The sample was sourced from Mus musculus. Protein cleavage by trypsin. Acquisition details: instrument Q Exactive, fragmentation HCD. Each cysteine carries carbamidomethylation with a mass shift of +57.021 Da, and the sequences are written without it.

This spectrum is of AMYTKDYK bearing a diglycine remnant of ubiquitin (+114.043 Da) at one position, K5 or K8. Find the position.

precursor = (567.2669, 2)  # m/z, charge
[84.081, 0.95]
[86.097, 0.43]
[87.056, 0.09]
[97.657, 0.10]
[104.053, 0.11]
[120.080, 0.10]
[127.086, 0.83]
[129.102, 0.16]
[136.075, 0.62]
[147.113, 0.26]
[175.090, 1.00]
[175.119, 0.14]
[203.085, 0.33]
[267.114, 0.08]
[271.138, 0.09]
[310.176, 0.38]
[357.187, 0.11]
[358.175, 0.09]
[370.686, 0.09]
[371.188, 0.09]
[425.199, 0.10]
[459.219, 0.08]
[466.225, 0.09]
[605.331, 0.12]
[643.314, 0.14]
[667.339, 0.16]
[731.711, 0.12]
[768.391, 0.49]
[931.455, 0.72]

ion(s): y1 at 147.113, y2 at 310.176 and y3 at 425.199 | fits: K5 | does not fit: K8. site: K5 | peptide: AMYTK[GG]DYK.

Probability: 99%
Explained peaks:
147.113	y1
310.176	y2
425.199	y3
667.339	y4
768.391	y5
931.455	y6
466.225	y6++
203.085	b2
129.102	y1-H2O
175.090	a2
459.219	int(TK[GG]D)
84.081	immonium K-NH3
104.053	immonium M
136.075	immonium Y